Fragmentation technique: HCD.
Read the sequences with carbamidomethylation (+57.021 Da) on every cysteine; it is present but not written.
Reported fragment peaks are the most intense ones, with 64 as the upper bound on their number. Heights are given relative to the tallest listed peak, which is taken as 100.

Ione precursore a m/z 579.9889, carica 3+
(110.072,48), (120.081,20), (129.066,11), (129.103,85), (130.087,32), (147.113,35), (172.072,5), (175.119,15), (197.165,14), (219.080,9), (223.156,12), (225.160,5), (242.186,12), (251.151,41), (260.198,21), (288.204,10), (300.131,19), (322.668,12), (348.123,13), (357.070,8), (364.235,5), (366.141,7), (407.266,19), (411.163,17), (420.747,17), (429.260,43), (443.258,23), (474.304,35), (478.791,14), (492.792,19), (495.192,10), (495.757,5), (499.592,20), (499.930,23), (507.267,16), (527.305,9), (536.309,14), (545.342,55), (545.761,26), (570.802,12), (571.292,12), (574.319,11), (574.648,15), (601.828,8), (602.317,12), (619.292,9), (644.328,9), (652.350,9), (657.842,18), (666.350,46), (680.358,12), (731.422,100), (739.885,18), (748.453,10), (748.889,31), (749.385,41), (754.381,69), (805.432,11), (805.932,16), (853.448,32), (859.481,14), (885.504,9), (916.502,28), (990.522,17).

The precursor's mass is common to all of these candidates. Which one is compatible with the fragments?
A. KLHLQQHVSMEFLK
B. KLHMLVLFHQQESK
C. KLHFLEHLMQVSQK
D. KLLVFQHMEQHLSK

KLHLQQHVSMEFLK, candidate A. Matched b and y ion counts: 18 for A, 6 for B, 5 for C and 4 for D.

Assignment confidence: 99%
Ion assignments:
| m/z | ion |
|---|---|
| 110.072 | H immonium |
| 120.081 | F immonium |
| 129.103 | y1-18 |
| 130.087 | y1-17 |
| 147.113 | y1 |
| 219.080 | SM internal |
| 223.156 | LH-28 internal |
| 225.160 | b2-17 |
| 242.186 | b2 |
| 251.151 | LH internal |
| 260.198 | y2 |
| 348.123 | SME internal |
| 364.235 | LHL internal |
| 407.266 | y3 |
| 443.258 | b7(2+) |
| 492.792 | b8(2+) |
| 495.192 | SMEF internal |
| 495.757 | y8(2+) |
| 499.592 | y12(3+) |
| 499.930 | y12(3+) 13C |
| 507.267 | HLQQ internal |
| 527.305 | b9-18(2+) |
| 536.309 | y4 |
| 574.319 | parent-17(3+) |
| 574.648 | parent-17(3+) 13C |
| 601.828 | b10(2+) |
| 657.842 | b11-17(2+) |
| 666.350 | b11(2+) |
| 680.358 | y11(2+) |
| 731.422 | b6-17 |
| 739.885 | b12(2+) |
| 748.453 | b6 |
| 748.889 | y12(2+) |
| 749.385 | y12(2+) 13C |
| 754.381 | y6 |
| 805.432 | y13(2+) |
| 805.932 | y13(2+) 13C |
| 853.448 | y7 |
| 885.504 | b7 |